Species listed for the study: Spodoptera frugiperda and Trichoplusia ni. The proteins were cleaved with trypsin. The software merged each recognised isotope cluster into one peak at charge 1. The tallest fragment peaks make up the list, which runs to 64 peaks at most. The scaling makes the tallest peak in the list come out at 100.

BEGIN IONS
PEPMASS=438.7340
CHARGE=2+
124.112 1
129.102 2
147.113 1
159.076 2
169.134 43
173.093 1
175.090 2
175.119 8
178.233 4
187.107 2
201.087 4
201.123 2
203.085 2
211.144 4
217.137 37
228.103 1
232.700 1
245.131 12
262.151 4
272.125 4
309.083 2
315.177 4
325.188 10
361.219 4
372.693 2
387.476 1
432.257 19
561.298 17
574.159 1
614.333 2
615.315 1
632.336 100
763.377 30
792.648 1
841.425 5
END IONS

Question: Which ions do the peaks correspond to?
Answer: 175.119 y1 +R, 262.151 y2 +S, 361.219 y3 +V, 432.257 y4 +A, 561.298 y5 +E, 632.336 y6 +A, 763.377 y7 +M, 245.131 b2 +LM, 615.315 b6, 217.137 a2, 173.093 int(AE-CO), 175.090 int(MA-CO), 187.107 int(VS), 201.087 int(AE), 203.085 int(MA), 272.125 int(AEA)

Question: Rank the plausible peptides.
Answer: LMAEAVSR
ID confidence: near certain, 99%
Other contenders: -

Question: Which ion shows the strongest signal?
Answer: The ion at m/z 632.336 is y6, corresponding to the last 6 residues (AEAVSR), charge 1+.